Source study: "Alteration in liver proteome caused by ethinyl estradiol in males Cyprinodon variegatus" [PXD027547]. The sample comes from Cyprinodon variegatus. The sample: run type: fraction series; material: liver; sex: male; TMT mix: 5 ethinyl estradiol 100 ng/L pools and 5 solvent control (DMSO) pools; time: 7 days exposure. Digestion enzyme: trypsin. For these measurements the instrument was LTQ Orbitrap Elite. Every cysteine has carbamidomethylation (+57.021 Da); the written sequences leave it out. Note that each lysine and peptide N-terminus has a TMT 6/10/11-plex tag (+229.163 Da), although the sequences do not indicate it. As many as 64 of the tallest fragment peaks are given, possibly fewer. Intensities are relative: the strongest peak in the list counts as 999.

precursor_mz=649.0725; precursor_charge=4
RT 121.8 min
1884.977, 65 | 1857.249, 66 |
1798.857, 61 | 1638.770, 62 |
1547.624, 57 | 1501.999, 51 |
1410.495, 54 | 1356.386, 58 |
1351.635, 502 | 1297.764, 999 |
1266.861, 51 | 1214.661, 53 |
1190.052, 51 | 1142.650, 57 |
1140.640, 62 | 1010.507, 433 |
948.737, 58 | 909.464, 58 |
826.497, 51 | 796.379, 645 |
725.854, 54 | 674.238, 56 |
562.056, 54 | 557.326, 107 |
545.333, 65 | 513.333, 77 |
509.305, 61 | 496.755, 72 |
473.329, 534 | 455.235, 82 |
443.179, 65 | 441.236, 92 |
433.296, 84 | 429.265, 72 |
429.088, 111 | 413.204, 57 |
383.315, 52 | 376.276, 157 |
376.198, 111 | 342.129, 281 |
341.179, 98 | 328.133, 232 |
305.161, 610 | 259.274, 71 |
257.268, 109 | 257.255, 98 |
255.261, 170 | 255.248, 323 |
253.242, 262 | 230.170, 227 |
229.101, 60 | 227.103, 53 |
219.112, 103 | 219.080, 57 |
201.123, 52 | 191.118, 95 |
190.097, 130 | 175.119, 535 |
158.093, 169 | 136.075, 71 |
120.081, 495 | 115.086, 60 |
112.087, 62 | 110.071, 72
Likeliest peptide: AAHGDDITPEDVMSAAM(+15.99)YPK
Posterior probability: 65%
Close rivals: AAHGDDITPEDVM(+15.99)SAAMYPK 25%
Protein match: Pyruvate carboxylase (A0A3Q2FYH2); Residues: 997-1016
Peak labels (first sequence):
- 376.276: y1
- 473.329: y2
- 509.305: b3
- 341.179: b5++
- 796.379: b6
- 909.464: b7
- 455.235: b7++
- 1010.507: b8
- 1351.635: b11
- 725.854: b12++
- 496.755: b8-H2O++
- 342.129: int PED
- 441.236: int ITPE
- 443.179: int TPED
- 110.071: H immonium
- 136.075: Y immonium
- 230.170: tag ion